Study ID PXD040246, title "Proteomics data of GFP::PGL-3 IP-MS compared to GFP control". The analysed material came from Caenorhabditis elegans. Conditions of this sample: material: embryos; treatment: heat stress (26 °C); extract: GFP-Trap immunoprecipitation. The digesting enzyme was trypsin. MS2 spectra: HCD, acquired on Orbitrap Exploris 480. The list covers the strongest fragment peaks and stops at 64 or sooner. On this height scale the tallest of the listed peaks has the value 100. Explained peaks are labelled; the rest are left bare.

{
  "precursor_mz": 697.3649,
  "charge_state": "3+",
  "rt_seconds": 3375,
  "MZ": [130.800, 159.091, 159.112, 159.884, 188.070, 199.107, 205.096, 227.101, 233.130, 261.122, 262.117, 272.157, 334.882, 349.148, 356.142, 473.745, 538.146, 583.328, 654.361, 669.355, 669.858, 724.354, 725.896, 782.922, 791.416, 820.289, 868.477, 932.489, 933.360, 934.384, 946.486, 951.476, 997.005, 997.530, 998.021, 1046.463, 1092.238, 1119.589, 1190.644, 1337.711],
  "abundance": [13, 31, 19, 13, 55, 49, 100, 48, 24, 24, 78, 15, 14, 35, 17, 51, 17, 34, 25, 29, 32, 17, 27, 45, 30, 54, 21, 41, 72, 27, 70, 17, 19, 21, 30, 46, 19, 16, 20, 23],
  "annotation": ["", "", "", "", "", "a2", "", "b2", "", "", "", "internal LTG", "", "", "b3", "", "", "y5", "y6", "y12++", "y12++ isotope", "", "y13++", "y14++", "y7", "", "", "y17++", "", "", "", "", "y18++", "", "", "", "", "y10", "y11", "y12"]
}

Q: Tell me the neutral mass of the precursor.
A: Evaluating 3 × (m/z − 1.00728) gives 2089.073 Da.

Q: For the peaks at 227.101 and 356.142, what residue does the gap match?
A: The peaks are 129.041 apart, matching glutamate (E) with residue mass 129.043.

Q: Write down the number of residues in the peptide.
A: The peptide is 19 residues long.

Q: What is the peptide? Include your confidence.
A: PEEGINIFASQLHAHLTGR - 99%